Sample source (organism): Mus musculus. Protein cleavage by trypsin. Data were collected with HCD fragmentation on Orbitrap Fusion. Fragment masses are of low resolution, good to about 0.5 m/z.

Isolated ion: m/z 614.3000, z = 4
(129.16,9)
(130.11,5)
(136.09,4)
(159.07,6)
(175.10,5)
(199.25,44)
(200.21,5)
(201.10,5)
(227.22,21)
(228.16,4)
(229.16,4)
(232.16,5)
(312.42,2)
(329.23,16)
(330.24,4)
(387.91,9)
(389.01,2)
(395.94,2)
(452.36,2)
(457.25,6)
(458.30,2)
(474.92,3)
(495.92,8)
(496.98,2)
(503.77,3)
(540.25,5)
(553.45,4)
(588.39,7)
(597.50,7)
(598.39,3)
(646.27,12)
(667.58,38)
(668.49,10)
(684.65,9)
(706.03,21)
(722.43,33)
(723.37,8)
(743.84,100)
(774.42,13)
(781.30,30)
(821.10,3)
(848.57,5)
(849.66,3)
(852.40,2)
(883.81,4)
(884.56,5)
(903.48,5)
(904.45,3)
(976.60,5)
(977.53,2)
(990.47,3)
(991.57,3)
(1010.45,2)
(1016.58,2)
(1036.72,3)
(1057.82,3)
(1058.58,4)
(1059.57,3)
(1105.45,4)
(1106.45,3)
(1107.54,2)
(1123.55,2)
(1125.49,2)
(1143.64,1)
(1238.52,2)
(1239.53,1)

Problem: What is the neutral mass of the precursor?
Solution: From (m/z − 1.00728) × 4 we get 2453.171 Da.

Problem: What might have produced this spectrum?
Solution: ILIDIREYWM[+15.9949]DSEGEMKPGR
Certainty: 98%

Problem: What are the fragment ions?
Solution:
199.25 a2+
667.58 y16+++
781.30 y19+++
706.03 y17+++
227.22 b2+
329.23 y3+
774.42 y7+
387.91 y7++
495.92 y9++
588.39 y5+
159.07 imm. W
457.25 y4+
903.48 y8+
175.10 y1+
232.16 y2+
553.45 y10++
136.09 imm. Y
904.45 y8+ iso1
990.47 y9+
452.36 y8++
458.30 y4+ iso1
1016.58 b8+

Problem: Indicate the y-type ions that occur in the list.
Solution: y1, y2, y3, y4, y5, y7, y8, y9, y10, y16, y17 and y19.

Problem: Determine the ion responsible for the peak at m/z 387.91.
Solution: m/z 387.91 is y7++: the last 7 residues (GEMKPGR), charge 2+.